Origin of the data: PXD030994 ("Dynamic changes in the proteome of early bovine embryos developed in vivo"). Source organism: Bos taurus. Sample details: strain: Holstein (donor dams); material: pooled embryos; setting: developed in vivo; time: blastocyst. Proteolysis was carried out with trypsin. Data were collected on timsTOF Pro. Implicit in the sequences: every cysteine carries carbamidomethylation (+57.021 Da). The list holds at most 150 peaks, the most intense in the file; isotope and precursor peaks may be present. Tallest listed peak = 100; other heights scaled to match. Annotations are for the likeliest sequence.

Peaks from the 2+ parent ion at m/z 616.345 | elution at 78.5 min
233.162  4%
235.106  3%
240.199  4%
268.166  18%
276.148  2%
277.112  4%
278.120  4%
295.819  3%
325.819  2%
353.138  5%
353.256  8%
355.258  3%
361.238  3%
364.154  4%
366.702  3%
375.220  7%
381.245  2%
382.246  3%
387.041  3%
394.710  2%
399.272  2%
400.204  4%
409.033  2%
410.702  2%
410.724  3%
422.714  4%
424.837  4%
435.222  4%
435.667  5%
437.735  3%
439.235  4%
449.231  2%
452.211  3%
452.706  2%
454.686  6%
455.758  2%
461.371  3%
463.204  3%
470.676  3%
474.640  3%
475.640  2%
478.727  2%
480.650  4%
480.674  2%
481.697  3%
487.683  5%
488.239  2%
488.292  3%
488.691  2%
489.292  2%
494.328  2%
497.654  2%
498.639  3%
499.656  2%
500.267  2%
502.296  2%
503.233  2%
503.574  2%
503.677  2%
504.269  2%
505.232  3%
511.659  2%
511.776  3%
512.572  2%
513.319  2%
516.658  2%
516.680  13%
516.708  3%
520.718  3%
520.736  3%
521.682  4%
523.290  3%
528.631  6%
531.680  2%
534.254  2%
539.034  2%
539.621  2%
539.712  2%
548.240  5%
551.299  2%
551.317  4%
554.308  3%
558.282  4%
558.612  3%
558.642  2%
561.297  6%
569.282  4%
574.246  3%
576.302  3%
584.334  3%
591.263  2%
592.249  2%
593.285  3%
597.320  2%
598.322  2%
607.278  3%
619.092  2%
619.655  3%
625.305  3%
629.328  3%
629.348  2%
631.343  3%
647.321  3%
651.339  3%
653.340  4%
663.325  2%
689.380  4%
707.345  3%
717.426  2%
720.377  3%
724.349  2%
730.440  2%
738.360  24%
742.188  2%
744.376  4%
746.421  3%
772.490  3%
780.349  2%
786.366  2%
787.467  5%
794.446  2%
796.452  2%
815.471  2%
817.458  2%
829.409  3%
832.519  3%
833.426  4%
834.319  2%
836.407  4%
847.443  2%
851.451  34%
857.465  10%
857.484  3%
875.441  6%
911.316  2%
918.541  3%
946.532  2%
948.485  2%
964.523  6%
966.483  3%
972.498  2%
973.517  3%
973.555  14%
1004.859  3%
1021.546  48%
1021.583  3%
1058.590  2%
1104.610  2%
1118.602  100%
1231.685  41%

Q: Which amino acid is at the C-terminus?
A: K (lysine).

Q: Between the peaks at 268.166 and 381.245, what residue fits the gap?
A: It works out to 113.079, which fits leucine or isoleucine (L/I) (residue mass 113.084).

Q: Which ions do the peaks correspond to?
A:
276.15: y2
375.22: y3
651.34: y5
738.36: y6
851.45: y7
964.52: y8
1021.55: y9
1118.60: y10
268.17: b3
381.25: b4
494.33: b5
857.48: b8
504.27: y4-H2O
833.43: y7-H2O
946.53: y8-H2O
551.30: y10-NH3++
1231.69: precursor
597.32: internal-PGLLSE

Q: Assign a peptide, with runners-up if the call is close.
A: LPGLLSEFVEK
Estimated confidence: 0.99
Also possible: none in contention

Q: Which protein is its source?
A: FAST kinase domain-containing protein 4 (TBRG4, Q3SZK4), residues 50 to 60.